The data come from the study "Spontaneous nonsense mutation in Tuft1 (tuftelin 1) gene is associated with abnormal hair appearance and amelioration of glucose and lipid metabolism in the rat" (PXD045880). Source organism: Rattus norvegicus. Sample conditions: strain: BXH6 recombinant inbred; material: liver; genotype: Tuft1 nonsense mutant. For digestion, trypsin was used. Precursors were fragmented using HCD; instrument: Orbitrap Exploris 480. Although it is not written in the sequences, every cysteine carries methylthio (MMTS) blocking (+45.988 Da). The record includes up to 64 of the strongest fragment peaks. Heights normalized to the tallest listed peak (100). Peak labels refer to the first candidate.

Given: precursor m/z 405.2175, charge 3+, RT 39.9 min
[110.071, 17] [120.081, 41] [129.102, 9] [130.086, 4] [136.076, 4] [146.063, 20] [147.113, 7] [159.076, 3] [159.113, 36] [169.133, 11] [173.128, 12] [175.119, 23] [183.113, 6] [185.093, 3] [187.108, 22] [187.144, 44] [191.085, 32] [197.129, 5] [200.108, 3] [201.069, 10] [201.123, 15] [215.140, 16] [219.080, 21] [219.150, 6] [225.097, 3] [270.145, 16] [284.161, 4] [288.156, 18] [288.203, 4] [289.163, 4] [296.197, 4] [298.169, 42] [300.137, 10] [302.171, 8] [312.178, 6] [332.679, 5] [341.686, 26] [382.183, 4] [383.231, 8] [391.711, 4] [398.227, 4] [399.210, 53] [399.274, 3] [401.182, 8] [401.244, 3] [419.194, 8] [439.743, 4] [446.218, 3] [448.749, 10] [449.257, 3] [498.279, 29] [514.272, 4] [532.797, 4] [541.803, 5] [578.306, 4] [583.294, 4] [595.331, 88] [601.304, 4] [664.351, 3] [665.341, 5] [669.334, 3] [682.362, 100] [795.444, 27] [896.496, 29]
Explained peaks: 175.119 = y1, 312.178 = y2, 399.210 = y3, 200.108 = y3++, 498.279 = y4, 595.331 = y5, 298.169 = y5++, 682.362 = y6, 341.686 = y6++, 795.444 = y7, 398.227 = y7++, 896.496 = y8, 448.749 = y8++, 541.803 = y10++, 219.080 = b2, 419.194 = b4, 382.183 = y3-NH3, 578.306 = y5-NH3, 289.163 = y5-H2O++, 664.351 = y6-H2O, 665.341 = y6-NH3, 332.679 = y6-H2O++, 439.743 = y8-H2O++, 532.797 = y10-H2O++, 201.069 = b2-H2O, 300.137 = b3-H2O, 401.182 = b4-H2O, 514.272 = b5-H2O, 601.304 = b6-H2O, 191.085 = a2, 159.113 = int. SV-CO, 169.133 = int. PV-CO, 173.128 = int. VT-CO, 183.113 = int. VT-H2O, 185.093 = int. SP, 187.108 = int. SV, 187.144 = int. TI-CO, 197.129 = int. PV, 201.123 = int. VT, 215.140 = int. TI, 225.097 = int. SH, 270.145 = int. SVT-H2O, 284.161 = int. SPV, 288.156 = int. SVT, 302.171 = int. TIS, 110.071 = imm. H
Peptide matches:
1. MSVTISPVSHR | high, 99%
Modifications: none
Monoisotopic mass: 1212.6285 Da
Error: +1.8 ppm
Matched intensity: 86%
Bonds covered: 10 of 10
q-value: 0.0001
Protein: Cytochrome P450 2J3 (Cyp2j3, P51590)
Organism: Rattus norvegicus
Precursor neutral mass: 1212.631 Da